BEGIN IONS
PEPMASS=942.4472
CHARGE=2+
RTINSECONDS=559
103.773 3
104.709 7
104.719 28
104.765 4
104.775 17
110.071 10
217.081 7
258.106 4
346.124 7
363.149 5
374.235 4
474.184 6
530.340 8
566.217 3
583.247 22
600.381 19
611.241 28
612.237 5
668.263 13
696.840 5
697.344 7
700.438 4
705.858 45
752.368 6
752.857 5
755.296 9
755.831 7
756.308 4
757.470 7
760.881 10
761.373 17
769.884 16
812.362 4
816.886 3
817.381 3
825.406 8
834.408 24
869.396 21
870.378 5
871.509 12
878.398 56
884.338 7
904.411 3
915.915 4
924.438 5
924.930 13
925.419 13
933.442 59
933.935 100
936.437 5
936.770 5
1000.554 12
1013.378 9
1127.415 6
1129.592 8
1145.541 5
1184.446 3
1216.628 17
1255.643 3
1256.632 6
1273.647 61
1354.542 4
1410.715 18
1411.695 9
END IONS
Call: SEEQHGSEENGGIRINK (99%)
Monoisotopic mass: 1882.8769 Da
Matched intensity: 73%
Backbone bonds with an ion: 14 of 16
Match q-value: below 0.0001
Protein: Pseudouridine synthase (Amuc_0242, B2UMD6)
Position in protein: 2-18
Taxon: Akkermansia muciniphila
Fragment assignments: immonium H at 110.071; b2 at 217.081; int EQ at 258.106; b3 at 346.124; y3 at 374.235; b4 at 474.184; y4 at 530.340; a5 at 583.247; b5 at 611.241; b12-H2O++ at 612.237; b6 at 668.263; y13-NH3++ at 697.344; y6 at 700.438; y13++ at 705.858; b7 at 755.296; b14++ at 755.831; y7 at 757.470; y14-H2O++ at 760.881; y14-NH3++ at 761.373; y14++ at 769.884; b15++ at 812.362; y15-H2O++ at 825.406; y15++ at 834.408; b16++ at 869.396; y8 at 871.509; b8 at 884.338; precursor-H2O++ at 933.442; precursor-NH3++ at 933.935; y9 at 1000.554; b9 at 1013.378; b10 at 1127.415; y10 at 1129.592; b11 at 1184.446; y11 at 1216.628; y12-H2O at 1255.643; y12-NH3 at 1256.632; y12 at 1273.647; b13 at 1354.542; y13 at 1410.715

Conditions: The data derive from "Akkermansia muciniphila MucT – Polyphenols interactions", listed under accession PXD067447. The sample is from Akkermansia muciniphila ATCC BAA-835. Conditions of this sample: strain: MucT (ATCC BAA-835); material: cells; medium: basal medium; treatment: vehicle control; time: 12 h. Protease used: trypsin. Data were collected with HCD fragmentation on Orbitrap Exploris 480.